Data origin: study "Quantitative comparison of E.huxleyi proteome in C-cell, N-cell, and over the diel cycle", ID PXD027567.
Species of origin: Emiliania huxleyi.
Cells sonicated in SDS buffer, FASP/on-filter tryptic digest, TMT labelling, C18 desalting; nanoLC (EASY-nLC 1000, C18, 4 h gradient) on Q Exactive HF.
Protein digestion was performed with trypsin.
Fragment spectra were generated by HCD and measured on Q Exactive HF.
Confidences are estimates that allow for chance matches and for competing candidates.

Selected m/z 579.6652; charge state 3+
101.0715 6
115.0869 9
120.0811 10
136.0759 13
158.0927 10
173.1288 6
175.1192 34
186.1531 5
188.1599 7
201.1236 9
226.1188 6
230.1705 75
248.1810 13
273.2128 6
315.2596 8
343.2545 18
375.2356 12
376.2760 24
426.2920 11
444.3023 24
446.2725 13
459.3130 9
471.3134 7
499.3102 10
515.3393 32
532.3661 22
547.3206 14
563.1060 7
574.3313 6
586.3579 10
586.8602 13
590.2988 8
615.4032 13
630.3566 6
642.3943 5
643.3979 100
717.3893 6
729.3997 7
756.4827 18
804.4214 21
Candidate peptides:
- [TMT6plex]-LTAQIISSM[Oxidation]TASLR: almost certain, 99%
Mods: a TMT 6/10/11-plex tag on the N-terminus and oxidation on M9; Formula: C71[13C]4H134N19[15N]O24S; Calculated mass: 1735.9705 Da; Precursor mass error: +1.9 ppm; Intensity explained: 69%; Cleavages seen: 9 of 13; Measured neutral mass: 1735.974 Da; Order taken from the database: I6-M9, S12-L13
Peaks accounted for: 175.12 y1+ +R; 375.24 y3+ +SL; 446.27 y4+ +A; 547.32 y5+ +T; 343.25 b1+ +[TMT6plex]-L; 444.30 b2+ +T; 515.34 b3+ +A; 643.40 b4+ +Q; 756.48 b5+ +I; 158.09 y1-NH3+; 630.36 y6-CH4SO+; 717.39 y7-CH4SO+; 804.42 y8-CH4SO+; 426.29 b2-H2O+; 315.26 a1+; 615.40 a4+; 173.13 internal-IS-CO; 201.12 internal-IS; 101.07 Imm-Q; 230.17 whole tag